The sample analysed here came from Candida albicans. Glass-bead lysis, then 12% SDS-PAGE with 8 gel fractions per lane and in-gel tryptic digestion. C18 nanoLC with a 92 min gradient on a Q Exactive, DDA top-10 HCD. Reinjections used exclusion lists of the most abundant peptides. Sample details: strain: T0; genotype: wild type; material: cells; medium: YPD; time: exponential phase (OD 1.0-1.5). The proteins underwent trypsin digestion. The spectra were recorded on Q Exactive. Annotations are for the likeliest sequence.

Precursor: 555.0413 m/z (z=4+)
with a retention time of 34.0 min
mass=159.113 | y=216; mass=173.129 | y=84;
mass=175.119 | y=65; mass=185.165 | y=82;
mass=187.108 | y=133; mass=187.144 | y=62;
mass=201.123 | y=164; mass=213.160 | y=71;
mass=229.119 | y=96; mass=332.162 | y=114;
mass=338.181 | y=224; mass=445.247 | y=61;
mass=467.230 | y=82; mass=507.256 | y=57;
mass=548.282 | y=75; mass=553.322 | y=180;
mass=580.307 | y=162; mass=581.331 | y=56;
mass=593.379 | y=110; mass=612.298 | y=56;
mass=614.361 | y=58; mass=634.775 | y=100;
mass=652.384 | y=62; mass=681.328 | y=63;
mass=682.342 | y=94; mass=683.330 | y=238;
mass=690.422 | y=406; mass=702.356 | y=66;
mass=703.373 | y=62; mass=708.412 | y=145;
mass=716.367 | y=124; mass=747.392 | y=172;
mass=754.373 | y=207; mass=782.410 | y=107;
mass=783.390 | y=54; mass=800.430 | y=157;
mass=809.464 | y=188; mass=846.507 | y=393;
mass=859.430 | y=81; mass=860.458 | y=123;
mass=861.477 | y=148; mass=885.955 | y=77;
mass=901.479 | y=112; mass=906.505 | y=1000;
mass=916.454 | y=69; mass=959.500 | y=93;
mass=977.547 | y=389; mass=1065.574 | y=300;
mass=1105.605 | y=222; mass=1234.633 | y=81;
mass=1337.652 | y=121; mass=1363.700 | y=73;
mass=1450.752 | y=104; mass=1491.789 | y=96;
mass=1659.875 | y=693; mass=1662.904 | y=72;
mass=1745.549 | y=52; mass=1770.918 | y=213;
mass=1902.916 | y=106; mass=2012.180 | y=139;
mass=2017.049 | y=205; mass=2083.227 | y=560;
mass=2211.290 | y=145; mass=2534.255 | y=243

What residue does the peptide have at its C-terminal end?
Arginine (R).

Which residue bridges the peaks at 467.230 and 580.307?
A residue mass of 113.084, that of leucine or isoleucine (L/I), matches the observed gap of 113.077.

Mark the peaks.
{"175.119": "y1+ +R", "338.181": "y2+ +Y", "467.230": "y3+ +E", "580.307": "y4+ +I", "708.412": "y5+ +K", "809.464": "y6+ +T", "906.505": "y7+ +P", "977.547": "y8+ +A", "1105.605": "y10+ +GA", "1234.633": "y11+ +E", "1363.700": "y12+ +E", "682.342": "y12++", "1491.789": "y13+ +K", "1659.875": "y15+ +PA", "959.500": "y17++ +EE", "2017.049": "y18+ +V", "201.123": "b2+ +IS", "445.247": "y7-NH3++", "1770.918": "y16-H2O+", "885.955": "y16-H2O++", "612.298": "b12-NH3++", "173.129": "a2+", "159.113": "int(SV-CO)", "187.108": "int(SV)", "229.119": "int(VE)"}

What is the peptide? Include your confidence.
ISVEEPAKEEGAAPTKIEYR
How sure: secure